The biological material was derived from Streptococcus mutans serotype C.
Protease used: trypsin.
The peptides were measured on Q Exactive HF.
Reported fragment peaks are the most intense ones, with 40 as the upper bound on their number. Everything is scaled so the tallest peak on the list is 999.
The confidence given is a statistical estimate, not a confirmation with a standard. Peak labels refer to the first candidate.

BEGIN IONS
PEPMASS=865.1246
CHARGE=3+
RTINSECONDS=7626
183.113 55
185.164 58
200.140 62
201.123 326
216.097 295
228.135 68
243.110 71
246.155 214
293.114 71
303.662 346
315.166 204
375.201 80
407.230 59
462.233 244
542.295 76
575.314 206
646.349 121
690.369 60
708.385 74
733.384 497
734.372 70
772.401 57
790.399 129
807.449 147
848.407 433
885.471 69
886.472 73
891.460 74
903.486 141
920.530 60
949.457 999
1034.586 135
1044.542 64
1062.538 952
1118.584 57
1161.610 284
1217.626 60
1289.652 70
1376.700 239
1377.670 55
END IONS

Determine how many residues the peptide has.
24 residues.

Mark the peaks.
246.155: y2 +AR, 375.201: y3 +E, 462.233: y4 +S, 575.314: y5 +I, 646.349: y6 +A, 733.384: y7 +S, 848.407: y8 +D, 949.457: y9 +T, 1062.538: y10 +I, 1161.610: y11 +V, 1289.652: y12 +Q, 1376.700: y13 +S, 201.123: b2 +SL, 542.295: b5 +VNQ, 790.399: b7 +FT, 903.486: b8 +L, 1118.584: b10 +SQ, 315.166: y6-NH3++, 1044.542: y10-H2O, 183.113: b2-H2O, 772.401: b7-H2O, 885.471: b8-H2O, 886.472: b8-NH3, 200.140: QV-CO internal, 216.097: SQ internal, 228.135: QV internal, 243.110: NQ internal

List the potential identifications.
SLVNQFTLSQVSQVITDSAISEAR
Conf.: very high, 99%
Other candidates: none found

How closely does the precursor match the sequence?
That is an error of +4.8 ppm, since the calculated m/z is 865.1204.

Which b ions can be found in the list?
b2, b5, b7, b8 and b10.